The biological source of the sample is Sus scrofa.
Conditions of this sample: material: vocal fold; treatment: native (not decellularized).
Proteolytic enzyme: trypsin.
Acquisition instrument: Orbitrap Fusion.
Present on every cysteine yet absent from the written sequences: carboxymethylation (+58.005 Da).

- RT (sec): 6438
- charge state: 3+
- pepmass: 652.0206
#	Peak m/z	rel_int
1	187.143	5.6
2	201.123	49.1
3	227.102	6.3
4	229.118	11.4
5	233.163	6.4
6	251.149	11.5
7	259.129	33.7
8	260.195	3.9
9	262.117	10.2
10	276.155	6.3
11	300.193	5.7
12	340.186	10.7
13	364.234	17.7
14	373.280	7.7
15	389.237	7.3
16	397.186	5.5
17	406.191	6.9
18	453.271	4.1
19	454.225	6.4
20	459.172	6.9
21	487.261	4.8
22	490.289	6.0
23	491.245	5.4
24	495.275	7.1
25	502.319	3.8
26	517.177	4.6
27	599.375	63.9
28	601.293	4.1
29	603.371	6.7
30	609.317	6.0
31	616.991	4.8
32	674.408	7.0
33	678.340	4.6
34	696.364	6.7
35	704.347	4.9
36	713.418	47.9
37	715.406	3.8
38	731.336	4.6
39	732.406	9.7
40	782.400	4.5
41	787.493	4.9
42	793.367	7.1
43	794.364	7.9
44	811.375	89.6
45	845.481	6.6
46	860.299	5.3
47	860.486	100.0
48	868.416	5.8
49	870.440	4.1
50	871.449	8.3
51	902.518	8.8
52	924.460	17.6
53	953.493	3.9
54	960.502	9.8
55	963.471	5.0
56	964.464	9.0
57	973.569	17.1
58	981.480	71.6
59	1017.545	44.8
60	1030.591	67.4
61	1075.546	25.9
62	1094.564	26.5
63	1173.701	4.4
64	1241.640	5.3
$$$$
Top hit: IHLMNSDIGLFNPELLK
Assignment confidence: firm, 99%
Molecular formula: C89H144N22O25S
Theoretical neutral mass: 1953.0394 Da
Explained intensity: 72%
Bond coverage: 13 of 16
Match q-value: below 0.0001
Source protein: BPI fold containing family B member 1 (BPIFB1, A0A4X1T1S8)
Protein positions: 402-418
Neutral mass: 1953.040 Da
Stretches of unproven order: I1-H2, S6-D7, L16-K17
Peak assignments: 187.143: y3++; 201.123: internal DI-CO; 227.102: internal PE; 229.118: internal DI; 251.149: b2; 260.195: y2; 262.117: internal FN; 300.193: y5++; 340.186: internal PEL; 364.234: b3; 373.280: y3; 397.186: b7-H2O++; 406.191: b7++; 453.271: internal PELL; 454.225: b8-NH3++; 491.245: b9++; 495.275: b4; 502.319: y4; 599.375: y5; 609.317: b5; 678.340: b12++; 713.418: y6; 793.367: b7-H2O; 811.375: b7; 860.486: y7; 924.460: b8; 963.471: b9-H2O; 973.569: y8; 981.480: b9; 1030.591: y9; 1094.564: b10; 1241.640: b11